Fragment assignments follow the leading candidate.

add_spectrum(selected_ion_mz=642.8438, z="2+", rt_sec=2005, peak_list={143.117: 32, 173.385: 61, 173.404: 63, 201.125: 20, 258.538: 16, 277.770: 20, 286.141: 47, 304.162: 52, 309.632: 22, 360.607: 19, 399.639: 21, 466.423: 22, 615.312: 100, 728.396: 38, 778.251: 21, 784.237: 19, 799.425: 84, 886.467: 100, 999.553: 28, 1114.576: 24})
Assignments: 304.16: y2, 615.31: y5, 728.40: y6, 799.43: y7, 886.47: y8, 999.55: y9, 1114.58: y10, 286.14: b3, 143.12: a2, 201.13: int. IS
Peptide: GIDISALPVDER (confident)
Modifications: none; Molecular formula: C55H93N15O20; Calculated monoisotopic mass: 1283.6721 Da; Matched intensity: 65%; Bond coverage: 7 of 11; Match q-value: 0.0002; Protein: Vegetative protein 296 (sufC1, A0A0D8FYZ6); Residues whose order the peaks leave open: G1-I2, P8-D10, E11-R12

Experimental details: The origin of the sample is Ferrimicrobium acidiphilum DSM 19497. Recorded for this sample: run type: fraction series; strain: DSM 19497; material: cells; fraction: basic reverse phase fraction 07. Enzymatic digestion was performed using trypsin. These are HCD spectra acquired on Orbitrap Fusion.